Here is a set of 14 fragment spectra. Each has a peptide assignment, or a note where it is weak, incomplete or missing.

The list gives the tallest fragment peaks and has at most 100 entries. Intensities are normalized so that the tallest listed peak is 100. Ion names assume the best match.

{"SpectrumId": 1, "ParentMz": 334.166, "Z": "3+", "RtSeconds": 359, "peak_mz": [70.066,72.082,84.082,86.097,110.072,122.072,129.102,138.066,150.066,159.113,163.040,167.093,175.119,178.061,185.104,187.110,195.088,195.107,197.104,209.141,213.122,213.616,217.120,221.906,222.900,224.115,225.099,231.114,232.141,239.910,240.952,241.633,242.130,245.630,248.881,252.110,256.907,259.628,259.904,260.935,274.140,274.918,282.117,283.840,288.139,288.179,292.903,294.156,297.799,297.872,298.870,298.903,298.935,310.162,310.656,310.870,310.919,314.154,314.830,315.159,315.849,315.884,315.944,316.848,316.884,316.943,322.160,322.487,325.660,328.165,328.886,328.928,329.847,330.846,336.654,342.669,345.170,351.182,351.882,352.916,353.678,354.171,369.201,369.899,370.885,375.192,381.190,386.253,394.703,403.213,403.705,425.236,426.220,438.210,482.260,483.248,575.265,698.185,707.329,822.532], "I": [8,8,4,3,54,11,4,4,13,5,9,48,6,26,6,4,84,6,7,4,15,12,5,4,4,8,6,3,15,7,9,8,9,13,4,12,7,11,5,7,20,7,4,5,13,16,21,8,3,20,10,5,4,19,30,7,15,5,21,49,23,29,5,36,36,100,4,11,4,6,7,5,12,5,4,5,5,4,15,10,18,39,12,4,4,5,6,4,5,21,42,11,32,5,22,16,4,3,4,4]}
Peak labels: 195.088 b2 | 110.072 immonium H | 315.159 y8+++ | 167.093 a2 | 403.705 y7++ | 354.171 y6++ | 426.220 y4 | 310.656 y5++ | 232.141 y2 | 288.139 b5++ | 252.110 internal GHG | 369.201 y3 | 213.616 y4++ | 72.082 immonium V | 294.156 b3 | 185.104 y3++ | 328.165 prec-H2O+++ | 381.190 b4 | 175.119 y1 | 438.210 internal VSH(cam)G | 394.703 y7-H2O++ | 345.170 y6-H2O++ | 707.329 y6 | 575.265 b5
Best match: GHVSH(cam)GHGR
Reliability: possible
Runners-up: GHVSHGH(cam)GR, unlikely
The peaks do not settle the modification site.

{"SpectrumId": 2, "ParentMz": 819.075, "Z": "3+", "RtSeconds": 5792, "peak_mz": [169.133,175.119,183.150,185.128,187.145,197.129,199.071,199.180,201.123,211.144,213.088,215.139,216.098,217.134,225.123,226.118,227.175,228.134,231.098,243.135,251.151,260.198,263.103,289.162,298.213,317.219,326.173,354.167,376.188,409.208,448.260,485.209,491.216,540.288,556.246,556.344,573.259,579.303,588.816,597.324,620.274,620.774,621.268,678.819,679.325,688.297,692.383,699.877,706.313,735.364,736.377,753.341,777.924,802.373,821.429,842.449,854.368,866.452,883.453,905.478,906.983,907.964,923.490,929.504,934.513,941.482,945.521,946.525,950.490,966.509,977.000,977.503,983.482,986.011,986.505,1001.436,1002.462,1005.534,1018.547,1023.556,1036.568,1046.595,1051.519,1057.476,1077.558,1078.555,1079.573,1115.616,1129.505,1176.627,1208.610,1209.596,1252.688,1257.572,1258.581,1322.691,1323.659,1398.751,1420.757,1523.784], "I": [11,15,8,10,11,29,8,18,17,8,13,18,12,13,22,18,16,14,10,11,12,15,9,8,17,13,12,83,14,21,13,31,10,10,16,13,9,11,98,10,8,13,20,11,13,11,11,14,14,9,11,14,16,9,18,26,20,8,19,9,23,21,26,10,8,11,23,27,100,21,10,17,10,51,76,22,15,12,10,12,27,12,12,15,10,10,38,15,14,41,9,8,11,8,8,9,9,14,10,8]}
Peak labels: 950.490 y17++ | 354.167 b3 | 986.505 y18++ isotope | 986.011 y18++ | 485.209 b4 | 197.129 a2 | 842.449 y15++ | 906.983 y16++ | 225.123 b2 | 821.429 y7 | 977.503 y18-NH3++ | 556.246 b5 | 777.924 y14++ | 1115.616 y10-H2O | 260.198 y2 | 1057.476 b9 | 699.877 y13++ | 1398.751 y13 | 448.260 y4 | 317.219 y3 | 1051.519 y19++ | 1005.534 y9 | 326.173 a3 | 579.303 y5 | 941.482 y17-H2O++ | 692.383 y6 | 977.000 y18-H2O++ | 934.513 y8
Best match: (pyro)-EIEMASEERPPAQALEIMMGLK
Reliability: likely

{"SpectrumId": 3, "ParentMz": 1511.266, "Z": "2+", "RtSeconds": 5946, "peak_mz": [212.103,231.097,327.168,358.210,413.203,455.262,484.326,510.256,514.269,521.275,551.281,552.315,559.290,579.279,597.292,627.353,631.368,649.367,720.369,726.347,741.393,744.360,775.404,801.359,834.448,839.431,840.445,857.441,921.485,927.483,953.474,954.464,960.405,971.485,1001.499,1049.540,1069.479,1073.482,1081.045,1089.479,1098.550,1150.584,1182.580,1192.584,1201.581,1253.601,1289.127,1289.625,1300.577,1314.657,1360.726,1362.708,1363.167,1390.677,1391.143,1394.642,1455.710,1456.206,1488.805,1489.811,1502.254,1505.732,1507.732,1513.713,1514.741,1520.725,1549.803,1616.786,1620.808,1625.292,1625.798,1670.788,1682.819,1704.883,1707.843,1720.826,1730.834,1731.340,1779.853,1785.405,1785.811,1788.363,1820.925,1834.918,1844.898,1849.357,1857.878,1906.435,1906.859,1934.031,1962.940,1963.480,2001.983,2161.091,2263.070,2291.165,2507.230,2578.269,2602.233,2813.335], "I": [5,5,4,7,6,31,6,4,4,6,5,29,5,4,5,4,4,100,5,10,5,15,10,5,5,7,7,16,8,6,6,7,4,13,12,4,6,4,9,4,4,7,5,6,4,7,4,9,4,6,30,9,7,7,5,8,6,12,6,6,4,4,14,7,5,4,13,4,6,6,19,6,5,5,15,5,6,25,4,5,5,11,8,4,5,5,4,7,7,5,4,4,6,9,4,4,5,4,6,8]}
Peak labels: 1707.843 y15 | 1507.732 y13 | 1394.642 y12 | 1820.925 y16 | 1390.677 y24++ | 1192.584 y10 | 484.326 y4 | 1314.657 b11 | 1620.808 y14 | 1934.031 y17 | 1502.254 prec-H2O++ | 1201.581 b10
Best match: LKPE(me)C(cam)STEELLSILSDAEEYTDLPVR
Reliability: unlikely
Runners-up: LKPEC(cam)STEE(me)LLSILSDAEEYTDLPVR, unlikely; LKPEC(cam)STE(me)ELLSILSDAEEYTDLPVR, unlikely
The peaks do not settle the modification site.

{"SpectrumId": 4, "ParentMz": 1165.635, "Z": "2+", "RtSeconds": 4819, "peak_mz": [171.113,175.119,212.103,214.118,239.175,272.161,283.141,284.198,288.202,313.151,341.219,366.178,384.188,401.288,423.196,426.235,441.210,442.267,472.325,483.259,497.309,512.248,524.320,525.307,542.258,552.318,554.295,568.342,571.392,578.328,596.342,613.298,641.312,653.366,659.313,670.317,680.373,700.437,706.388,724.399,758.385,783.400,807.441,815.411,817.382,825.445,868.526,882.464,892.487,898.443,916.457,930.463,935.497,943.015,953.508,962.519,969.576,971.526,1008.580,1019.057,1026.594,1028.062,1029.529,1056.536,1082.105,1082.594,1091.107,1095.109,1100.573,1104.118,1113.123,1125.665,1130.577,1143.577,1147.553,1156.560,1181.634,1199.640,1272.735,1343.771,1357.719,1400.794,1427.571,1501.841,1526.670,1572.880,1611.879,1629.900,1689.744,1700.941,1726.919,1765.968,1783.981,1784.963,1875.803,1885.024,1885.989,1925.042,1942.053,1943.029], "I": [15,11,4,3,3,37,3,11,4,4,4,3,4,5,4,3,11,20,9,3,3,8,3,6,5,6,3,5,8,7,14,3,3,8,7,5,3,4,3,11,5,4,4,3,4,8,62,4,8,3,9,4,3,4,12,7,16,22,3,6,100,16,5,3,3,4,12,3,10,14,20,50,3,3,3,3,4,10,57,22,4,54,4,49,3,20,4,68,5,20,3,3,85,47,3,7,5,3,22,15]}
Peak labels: 1026.594 y10 | 1783.981 y19-H2O | 1629.900 y17 | 868.526 y8 | 1272.735 y12 | 1400.794 y14 | 1125.665 y11 | 1501.841 y15 | 1784.963 y19-NH3 | 1343.771 y13 | 1700.941 y18 | 1572.880 y16 | 969.576 y9 | 171.113 b2 | 175.119 y1 | 284.198 b3 | 472.325 y4 | 892.487 y19-H2O++ | 571.392 y5 | 758.385 b8 | 401.288 y3 | 341.219 b4 | 288.202 y2 | 1611.879 y17-H2O | 700.437 y6 | 1008.580 y10-H2O
Best match: AVIGM(cam)TAGATGAFVGTPAEVALIR
Reliability: likely

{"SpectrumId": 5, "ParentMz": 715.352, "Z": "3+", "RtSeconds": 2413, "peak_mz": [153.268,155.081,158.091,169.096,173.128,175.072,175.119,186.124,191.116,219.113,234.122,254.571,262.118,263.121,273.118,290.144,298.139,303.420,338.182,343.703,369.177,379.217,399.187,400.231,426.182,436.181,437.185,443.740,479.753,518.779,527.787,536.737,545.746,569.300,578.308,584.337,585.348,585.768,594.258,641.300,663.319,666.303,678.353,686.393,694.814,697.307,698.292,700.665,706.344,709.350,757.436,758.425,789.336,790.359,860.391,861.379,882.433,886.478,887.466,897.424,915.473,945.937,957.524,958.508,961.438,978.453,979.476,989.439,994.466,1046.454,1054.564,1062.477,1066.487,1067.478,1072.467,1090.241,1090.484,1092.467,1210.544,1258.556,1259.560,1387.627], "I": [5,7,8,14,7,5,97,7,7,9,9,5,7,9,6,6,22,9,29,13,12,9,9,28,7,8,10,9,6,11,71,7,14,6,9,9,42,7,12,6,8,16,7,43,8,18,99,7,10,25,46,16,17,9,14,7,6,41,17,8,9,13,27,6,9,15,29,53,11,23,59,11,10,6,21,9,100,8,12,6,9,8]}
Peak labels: 1090.484 b9 | 175.119 y1 | 527.787 y10++ | 1054.564 y10 | 989.439 b8 | 757.436 y7 | 686.393 y6 | 585.348 y5 | 886.478 y8 | 400.231 y3 | 957.524 y9 | 709.350 prec-H2O+++ | 298.139 internal PAE | 1072.467 b9-H2O | 860.391 b7 | 169.096 internal PA | 545.746 b9++ | 343.703 y6++ | 369.177 internal PAEA | 518.779 y10-H2O++ | 578.308 y11++ | 961.438 a8 | 399.187 internal AETP | 443.740 y8++ | 1259.560 b11 isotope | 379.217 y7++ | 1387.627 b12 | 158.091 y1-NH3 | 536.737 b9-H2O++ | 173.128 a2 | 678.353 y13++ | 585.768 b10-NH3++ | 186.124 internal GK | 1258.556 b11 | 569.300 y11-H2O++
Best match: SLC(cam)R(me)EEAETPAEATGKPQR
Reliability: unlikely
Runners-up: SLC(cam)REE(me)AETPAEATGKPQR, unlikely; SLC(cam)RE(me)EAETPAEATGKPQR, unlikely
The peaks do not settle the modification site.

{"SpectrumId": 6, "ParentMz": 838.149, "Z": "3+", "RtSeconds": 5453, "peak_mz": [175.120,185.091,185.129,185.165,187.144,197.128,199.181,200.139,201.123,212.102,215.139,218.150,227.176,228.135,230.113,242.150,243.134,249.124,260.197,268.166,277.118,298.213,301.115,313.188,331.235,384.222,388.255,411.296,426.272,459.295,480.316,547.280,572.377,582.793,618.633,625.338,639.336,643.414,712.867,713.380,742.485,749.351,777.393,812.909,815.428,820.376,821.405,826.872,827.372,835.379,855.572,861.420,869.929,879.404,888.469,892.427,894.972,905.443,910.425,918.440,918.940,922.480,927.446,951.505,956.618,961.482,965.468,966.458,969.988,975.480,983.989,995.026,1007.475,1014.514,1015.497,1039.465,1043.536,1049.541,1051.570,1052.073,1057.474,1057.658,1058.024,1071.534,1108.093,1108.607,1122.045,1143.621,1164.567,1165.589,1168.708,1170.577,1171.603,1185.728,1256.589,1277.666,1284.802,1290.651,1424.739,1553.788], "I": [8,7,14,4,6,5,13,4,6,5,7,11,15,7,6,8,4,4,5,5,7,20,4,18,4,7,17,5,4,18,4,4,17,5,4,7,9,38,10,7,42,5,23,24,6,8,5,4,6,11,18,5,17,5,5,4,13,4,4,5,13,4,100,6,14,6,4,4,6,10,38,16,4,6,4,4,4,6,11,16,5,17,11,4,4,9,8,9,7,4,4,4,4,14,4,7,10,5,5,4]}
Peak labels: 298.213 b3 | 995.026 y18++ | 1052.073 y19++ isotope | 227.176 b2 | 199.181 a2 | 894.972 y16++ | 1051.570 y19++ | 1143.621 y21++ | 951.505 y17++ | 411.296 b4 | 260.197 y2 | 1108.093 y20++
Best match: LLALLSLGEVGH(cam)HIDLSGQLELK
Reliability: unlikely
Runners-up: LLALLSLGEVGHH(cam)IDLSGQLELK, unlikely; LLALLSLGE(cam)VGHHIDLSGQLELK, unlikely
The peaks do not settle the modification site.

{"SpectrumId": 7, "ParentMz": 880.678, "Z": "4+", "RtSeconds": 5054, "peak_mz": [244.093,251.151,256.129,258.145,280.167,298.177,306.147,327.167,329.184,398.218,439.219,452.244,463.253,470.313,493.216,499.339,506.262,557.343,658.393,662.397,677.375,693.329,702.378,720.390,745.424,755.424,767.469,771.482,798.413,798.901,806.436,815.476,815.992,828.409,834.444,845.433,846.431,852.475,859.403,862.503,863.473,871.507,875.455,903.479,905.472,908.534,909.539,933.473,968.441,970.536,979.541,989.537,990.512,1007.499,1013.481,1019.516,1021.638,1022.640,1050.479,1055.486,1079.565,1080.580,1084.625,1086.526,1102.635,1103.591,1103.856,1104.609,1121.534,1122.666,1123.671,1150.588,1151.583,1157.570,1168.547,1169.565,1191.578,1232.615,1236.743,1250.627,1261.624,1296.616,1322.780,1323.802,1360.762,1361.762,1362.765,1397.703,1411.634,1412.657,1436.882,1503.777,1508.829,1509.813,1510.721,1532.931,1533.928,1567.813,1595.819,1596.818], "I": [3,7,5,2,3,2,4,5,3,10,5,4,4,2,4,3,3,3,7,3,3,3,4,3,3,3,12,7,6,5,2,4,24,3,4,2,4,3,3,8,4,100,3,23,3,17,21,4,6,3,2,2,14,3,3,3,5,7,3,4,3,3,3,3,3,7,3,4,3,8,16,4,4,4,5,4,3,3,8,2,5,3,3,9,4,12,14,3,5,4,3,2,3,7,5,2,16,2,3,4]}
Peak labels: 903.479 y9 | 990.512 y10 | 1103.591 y11 | 968.441 b9 | 798.413 y15++ | 1510.721 b14 | 1168.547 b11 | 1411.634 b13 | 463.253 y5 | 452.244 y9++ | 1596.818 y15 isotope | 1296.616 b12 | 1595.819 y15 | 1232.615 y12-H2O | 1397.703 y13 | 1250.627 y12 | 806.436 y8 | 258.145 b3
Best match: GISEDSHLESLQDVGQSAAPTFM(ox)ISPE(me)TVTGTGK
Reliability: unlikely

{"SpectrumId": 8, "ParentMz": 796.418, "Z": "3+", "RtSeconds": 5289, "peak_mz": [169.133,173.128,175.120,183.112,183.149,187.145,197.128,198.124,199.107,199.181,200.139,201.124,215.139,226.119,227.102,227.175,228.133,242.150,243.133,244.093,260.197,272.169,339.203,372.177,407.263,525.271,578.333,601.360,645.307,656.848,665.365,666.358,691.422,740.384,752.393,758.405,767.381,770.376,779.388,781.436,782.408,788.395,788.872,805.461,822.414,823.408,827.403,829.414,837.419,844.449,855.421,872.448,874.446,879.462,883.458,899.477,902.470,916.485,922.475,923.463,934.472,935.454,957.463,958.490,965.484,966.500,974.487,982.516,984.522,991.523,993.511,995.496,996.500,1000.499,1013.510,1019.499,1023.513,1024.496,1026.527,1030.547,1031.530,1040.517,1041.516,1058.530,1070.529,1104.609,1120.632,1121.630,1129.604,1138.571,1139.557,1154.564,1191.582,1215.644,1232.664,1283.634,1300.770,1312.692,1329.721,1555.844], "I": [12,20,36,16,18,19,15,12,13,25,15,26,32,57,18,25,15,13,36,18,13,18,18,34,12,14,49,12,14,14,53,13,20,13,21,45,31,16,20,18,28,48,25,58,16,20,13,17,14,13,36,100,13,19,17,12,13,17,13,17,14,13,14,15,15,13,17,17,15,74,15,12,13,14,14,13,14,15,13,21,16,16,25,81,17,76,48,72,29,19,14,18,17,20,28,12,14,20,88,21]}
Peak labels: 872.448 b8 | 1329.721 y11 | 1058.530 b9 | 1104.609 y9 | 991.523 y8 | 805.461 y7 | 665.365 y11++ | 578.333 y5 | 758.405 b7 | 855.421 b8-NH3 | 1232.664 y10 | 1041.516 b9-NH3 | 752.393 internal PQLE(cam)NI | 691.422 y6 | 1312.692 y11-NH3 | 1215.644 y10-NH3 | 1138.571 b10-NH3 | 339.203 internal PQL | 974.487 y8-NH3 | 1040.517 b9-H2O | 1023.513 y17++ | 525.271 internal PQLE(cam) | 656.848 y11-NH3++ | 260.197 y2 | 844.449 a8 | 740.384 b7-H2O | 407.263 y3 | 1283.634 b11
Best match: KVNESSLNWPQLE(cam)NIGNFIK
Reliability: probable
Theoretical neutral mass: 2386.2281 Da
Matched intensity: 40%
Bond coverage: 12 of 19
Order not fixed by the main ion series: K1-N3, E4-L7, G16-N17, I19-K20

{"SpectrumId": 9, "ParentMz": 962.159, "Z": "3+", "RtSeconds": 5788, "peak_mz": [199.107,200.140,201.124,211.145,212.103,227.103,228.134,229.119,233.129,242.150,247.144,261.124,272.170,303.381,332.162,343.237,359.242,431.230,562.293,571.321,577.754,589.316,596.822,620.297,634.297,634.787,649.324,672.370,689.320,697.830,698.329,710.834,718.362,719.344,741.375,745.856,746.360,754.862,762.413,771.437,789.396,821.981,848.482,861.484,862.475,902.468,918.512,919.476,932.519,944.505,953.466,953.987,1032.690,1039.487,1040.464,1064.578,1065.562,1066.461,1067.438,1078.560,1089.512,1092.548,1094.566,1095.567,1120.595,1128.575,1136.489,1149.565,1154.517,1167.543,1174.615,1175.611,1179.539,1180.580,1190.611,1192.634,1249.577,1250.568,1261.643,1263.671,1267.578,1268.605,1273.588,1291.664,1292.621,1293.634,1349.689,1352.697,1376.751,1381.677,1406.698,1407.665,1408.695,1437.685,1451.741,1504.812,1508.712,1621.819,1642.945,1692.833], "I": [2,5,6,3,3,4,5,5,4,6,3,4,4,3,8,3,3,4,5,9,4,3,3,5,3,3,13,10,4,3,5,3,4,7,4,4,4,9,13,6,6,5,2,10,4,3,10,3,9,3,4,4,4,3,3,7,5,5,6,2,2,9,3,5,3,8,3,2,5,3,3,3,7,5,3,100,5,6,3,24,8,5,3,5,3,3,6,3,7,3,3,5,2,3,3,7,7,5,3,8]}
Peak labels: 1192.634 y11 | 1263.671 y12 | 649.324 y6 | 762.413 y7 | 861.484 y8 | 932.519 y9 | 754.862 b14++ | 1692.833 b16 | 1267.578 b11 | 332.162 b6++ | 1376.751 y13 | 1508.712 b14 | 719.344 b13++ | 1504.812 y15 | 242.150 internal LGA | 1067.438 b9 | 1250.568 b11-NH3 | 201.124 internal SI | 562.293 y5 | 1249.577 b11-H2O | 200.140 a2 | 228.134 b2 | 1621.819 b15 | 1095.567 y10 | 233.129 internal PY-CO | 577.754 b10++ | 261.124 internal PY | 431.230 internal PYAV | 746.360 b7-H2O | 745.856 b14-H2O++ | 596.822 y11++ | 1136.489 b10-H2O | 1175.611 y11-NH3 | 1437.685 b13 | 710.834 b13-NH3++ | 1174.615 y11-H2O | 634.297 b11++ | 212.103 internal NP | 1078.560 y10-NH3
Best match: NLNPHSTM(cam)DSILGALAPYAVLSSSNVR
Reliability: unlikely
Runners-up: NLNPHSTMD(cam)SILGALAPYAVLSSSNVR, unlikely; NLNPH(cam)STMDSILGALAPYAVLSSSNVR, unlikely
The peaks do not settle the modification site.

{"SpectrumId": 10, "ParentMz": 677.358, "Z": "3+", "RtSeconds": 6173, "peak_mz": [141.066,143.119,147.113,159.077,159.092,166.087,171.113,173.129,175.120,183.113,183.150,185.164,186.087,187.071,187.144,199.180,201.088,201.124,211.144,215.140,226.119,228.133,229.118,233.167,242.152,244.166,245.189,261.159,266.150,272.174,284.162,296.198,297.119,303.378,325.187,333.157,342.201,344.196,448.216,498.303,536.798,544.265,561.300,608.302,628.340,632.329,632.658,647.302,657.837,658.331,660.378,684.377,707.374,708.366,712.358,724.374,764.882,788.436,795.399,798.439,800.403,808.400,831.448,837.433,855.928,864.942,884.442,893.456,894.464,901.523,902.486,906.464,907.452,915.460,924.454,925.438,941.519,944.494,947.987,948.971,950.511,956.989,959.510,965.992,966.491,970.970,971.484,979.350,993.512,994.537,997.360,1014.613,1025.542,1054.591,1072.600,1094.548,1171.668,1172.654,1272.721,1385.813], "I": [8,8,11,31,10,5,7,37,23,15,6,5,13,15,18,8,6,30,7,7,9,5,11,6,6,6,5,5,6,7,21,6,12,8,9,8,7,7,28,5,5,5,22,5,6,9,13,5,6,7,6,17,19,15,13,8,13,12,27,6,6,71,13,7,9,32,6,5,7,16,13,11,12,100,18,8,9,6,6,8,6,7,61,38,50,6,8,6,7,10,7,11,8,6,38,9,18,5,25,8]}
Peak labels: no assignments
Best match: no peptide assigned

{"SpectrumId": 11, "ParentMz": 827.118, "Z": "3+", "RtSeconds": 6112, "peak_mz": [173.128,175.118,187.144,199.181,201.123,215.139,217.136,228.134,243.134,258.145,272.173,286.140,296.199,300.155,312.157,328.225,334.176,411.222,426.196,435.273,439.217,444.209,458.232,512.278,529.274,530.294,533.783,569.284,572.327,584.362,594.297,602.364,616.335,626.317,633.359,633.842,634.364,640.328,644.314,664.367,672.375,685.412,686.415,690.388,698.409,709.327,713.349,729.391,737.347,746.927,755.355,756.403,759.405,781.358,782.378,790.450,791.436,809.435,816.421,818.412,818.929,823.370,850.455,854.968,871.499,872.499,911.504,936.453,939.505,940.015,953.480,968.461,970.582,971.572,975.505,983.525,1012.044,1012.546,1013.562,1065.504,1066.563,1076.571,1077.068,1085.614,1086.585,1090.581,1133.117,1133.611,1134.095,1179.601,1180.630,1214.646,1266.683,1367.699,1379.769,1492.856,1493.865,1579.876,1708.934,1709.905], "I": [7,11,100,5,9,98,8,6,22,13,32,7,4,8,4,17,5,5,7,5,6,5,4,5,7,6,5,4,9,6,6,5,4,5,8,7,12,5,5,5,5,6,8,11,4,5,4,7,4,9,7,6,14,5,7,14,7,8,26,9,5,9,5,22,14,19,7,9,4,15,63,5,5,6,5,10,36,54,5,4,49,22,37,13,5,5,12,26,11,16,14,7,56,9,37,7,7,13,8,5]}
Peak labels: 187.144 a2 | 215.139 b2 | 953.480 y8 | 1266.683 y11 | 1012.546 y19++ isotope | 1066.563 y9 | 1379.769 y12 | 1077.068 y20++ isotope | 1012.044 y19++ | 272.173 y2 | 1133.611 y21++ isotope | 816.421 y7 | 1076.571 y20++ | 854.968 y15++ | 243.134 internal LE | 328.225 b3 | 940.015 y17++ | 1180.630 y22-H2O++ | 790.450 y14++ | 1579.876 y14 | 258.145 internal SGL | 1133.117 y21++ | 175.118 y1 | 690.388 y12++ | 983.525 y18++ | 936.453 y8-NH3 | 746.927 y13++ | 201.123 internal SI | 1708.934 y15 | 300.155 internal LEG | 729.391 y6 | 633.842 y11++ | 1493.865 y13 isotope | 1492.856 y13 | 173.128 internal SI-CO | 529.274 y4 | 911.504 y16++ | 533.783 y9++ | 640.328 b7-H2O | 458.232 y3
Best match: TLLEGSGLESIISIIHSSLAE(cam)PR
Reliability: likely

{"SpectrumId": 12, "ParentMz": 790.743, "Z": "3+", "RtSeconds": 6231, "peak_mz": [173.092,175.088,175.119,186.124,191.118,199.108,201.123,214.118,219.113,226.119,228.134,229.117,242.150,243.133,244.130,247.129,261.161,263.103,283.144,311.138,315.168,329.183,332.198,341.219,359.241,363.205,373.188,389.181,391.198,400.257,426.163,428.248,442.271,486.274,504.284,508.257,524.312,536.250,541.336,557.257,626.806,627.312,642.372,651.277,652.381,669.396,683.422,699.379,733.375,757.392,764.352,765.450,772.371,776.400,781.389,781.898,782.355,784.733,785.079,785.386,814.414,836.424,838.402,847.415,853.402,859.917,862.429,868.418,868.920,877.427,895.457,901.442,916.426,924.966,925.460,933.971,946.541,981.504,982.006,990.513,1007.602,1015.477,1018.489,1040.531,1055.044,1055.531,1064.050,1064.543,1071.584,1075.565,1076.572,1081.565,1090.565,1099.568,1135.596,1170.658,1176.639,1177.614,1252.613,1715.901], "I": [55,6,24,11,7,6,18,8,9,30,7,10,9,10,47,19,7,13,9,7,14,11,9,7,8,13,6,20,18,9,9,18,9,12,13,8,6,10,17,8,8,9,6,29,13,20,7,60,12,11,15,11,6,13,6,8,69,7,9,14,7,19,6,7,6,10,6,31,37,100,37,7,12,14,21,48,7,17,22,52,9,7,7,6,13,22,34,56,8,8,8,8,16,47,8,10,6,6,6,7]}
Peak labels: no assignments
Best match: unidentified

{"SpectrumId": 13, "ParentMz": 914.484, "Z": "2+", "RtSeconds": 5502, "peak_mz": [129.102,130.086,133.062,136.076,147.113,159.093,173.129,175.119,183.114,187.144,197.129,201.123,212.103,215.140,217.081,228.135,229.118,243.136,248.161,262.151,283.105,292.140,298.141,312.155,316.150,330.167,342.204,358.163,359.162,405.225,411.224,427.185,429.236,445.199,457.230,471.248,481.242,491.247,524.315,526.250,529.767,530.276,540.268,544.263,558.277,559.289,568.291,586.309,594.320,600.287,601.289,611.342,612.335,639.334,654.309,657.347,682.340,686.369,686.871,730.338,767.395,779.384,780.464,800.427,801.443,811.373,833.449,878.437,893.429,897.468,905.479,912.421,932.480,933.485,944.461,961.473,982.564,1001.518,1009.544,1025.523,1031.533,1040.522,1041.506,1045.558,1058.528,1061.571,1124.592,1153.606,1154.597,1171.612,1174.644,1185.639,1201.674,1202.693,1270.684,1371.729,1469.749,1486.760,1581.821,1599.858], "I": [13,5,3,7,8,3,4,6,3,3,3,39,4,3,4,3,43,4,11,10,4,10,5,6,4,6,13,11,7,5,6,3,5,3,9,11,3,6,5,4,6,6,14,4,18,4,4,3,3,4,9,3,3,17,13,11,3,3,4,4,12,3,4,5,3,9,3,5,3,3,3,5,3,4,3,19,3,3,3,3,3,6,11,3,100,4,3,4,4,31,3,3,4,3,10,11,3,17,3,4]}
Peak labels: 1058.528 y8 | 229.118 b2 | 201.123 a2 | 1171.612 y9 | 961.473 y7 | 558.277 b5 | 639.334 b6-H2O | 1486.760 y12 | 540.268 b5-H2O | 654.309 y5 | 342.204 b3 | 129.102 y1-H2O | 767.395 y6 | 248.161 y2 | 1371.729 y11 | 657.347 b6 | 1041.506 y8-NH3 | 292.140 internal PH(cam) | 1270.684 y10 | 811.373 internal PH(cam)LYNE | 457.230 b4 | 147.113 y1 | 136.076 immonium Y | 1040.522 y8-H2O | 312.155 internal LDT-H2O | 330.167 internal LDT | 529.767 y8++ | 491.247 y4 | 429.236 a4 | 298.141 internal DTV-H2O | 405.225 internal LPH(cam) | 800.427 y13++ | 130.086 y1-NH3 | 217.081 internal DT | 1154.597 y9-NH3 | 316.150 internal DTV | 686.871 y11++ isotope | 1153.606 y9-H2O | 568.291 internal PH(cam)LY | 1061.571 b9 | 1174.644 b10 | 686.369 y11++ | 1581.821 y13-H2O | 905.479 prec-H2O++ | 481.242 y7++ | 586.309 y9++
Best match: DLLDTVLPH(cam)LYNETK
Reliability: probable
Theoretical neutral mass: 1826.9414 Da
Matched intensity: 71%
Bond coverage: 12 of 14
Order not fixed by the main ion series: D1-L2, N12-E13

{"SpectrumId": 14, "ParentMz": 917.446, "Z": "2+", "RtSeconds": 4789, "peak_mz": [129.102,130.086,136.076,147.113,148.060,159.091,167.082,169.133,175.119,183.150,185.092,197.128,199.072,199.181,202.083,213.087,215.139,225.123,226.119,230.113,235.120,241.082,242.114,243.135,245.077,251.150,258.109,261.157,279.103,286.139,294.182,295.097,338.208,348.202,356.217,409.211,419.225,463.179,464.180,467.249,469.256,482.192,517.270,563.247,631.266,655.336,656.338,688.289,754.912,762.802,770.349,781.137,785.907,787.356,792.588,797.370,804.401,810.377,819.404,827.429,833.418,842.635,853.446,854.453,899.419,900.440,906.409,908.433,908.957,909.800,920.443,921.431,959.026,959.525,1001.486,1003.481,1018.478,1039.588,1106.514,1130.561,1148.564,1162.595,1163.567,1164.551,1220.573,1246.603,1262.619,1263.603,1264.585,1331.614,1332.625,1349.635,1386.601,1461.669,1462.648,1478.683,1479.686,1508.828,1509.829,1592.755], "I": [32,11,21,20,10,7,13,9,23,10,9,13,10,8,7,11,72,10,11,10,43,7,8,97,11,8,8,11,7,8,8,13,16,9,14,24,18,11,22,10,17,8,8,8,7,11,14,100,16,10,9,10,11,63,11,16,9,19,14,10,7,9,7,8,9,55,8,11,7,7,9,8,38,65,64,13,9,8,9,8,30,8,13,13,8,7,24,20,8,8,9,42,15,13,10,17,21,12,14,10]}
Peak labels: 688.289 y7 | 243.135 b2 | 215.139 a2 | 1001.486 y10 | 787.356 y8 | 900.440 y9 | 1349.635 y13 | 129.102 y1-H2O | 1148.564 y11 | 1262.619 y12 | 1479.686 y14 isotope | 147.113 y1 | 419.225 y4 | 1478.683 y14 | 338.208 b3-H2O | 356.217 b3 | 1461.669 y14-NH3 | 130.086 y1-NH3 | 261.157 y2 | 908.433 prec-H2O++ | 467.249 b4-H2O | 225.123 b2-H2O | 1332.625 y13-NH3 | 1331.614 y13-H2O | 1130.561 y11-H2O | 631.266 y6 | 833.418 b7 | 202.083 internal SN
Best match: ELLESNFTLVGD(-h2o)DGTNK
Reliability: possible
Runners-up: ELLESNFTLVGDD(-h2o)GTNK, possible
The peaks do not settle the modification site.

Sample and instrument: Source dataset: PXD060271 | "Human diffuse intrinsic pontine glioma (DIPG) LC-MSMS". Origin (species): Homo sapiens. Experimental condition: material: cells; extract: anti-Flag immunoprecipitation. The digesting enzyme was trypsin. Data were collected with HCD fragmentation on Q Exactive HF.